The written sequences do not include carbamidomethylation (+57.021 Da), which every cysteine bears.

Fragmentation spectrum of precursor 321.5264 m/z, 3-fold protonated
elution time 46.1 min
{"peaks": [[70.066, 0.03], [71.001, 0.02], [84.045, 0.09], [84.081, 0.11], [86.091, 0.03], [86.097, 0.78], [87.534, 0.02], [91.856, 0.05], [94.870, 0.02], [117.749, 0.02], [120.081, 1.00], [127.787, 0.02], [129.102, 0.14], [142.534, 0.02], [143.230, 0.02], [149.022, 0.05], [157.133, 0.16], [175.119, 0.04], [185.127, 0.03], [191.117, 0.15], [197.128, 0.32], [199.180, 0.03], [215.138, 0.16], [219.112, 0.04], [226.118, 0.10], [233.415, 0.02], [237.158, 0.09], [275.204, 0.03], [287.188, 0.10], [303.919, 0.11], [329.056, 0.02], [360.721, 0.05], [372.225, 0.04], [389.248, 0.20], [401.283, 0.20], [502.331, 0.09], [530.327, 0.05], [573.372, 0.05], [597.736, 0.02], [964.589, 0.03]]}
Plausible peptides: {"ELFAINKK": 0.99}
Modified residues: none | Elemental formula: C45H75N11O12 | Theoretical neutral mass: 961.5597 Da | Precursor error: -2.4 ppm | Share of listed intensity explained: 70% | Protein: V-type proton ATPase subunit B (VMA2, P16140) | Protein positions: 7-14 | Organism: Saccharomyces cerevisiae | Order not shown by the fragments: E1-L2
Peaks accounted for: 275.204 is y_2 | 389.248 is y_3 | 502.331 is y_4 | 573.372 is y_5 | 287.188 is y_5++ | 360.721 is y_6++ | 129.102 is y_1-H2O | 372.225 is y_3-NH3 | 215.138 is a_2 | 157.133 is int(AI-CO) | 185.127 is int(AI) | 191.117 is int(FA-CO) | 219.112 is int(FA) | 84.045 is imm E-H2O | 84.081 is imm K-NH3 | 86.097 is imm L/I | 120.081 is imm F

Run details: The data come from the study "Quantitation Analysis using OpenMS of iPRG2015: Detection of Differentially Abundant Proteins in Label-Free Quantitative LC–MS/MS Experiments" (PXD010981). The sample is from Saccharomyces cerevisiae. The proteins were cleaved with trypsin. Acquisition details: instrument Q Exactive, fragmentation HCD.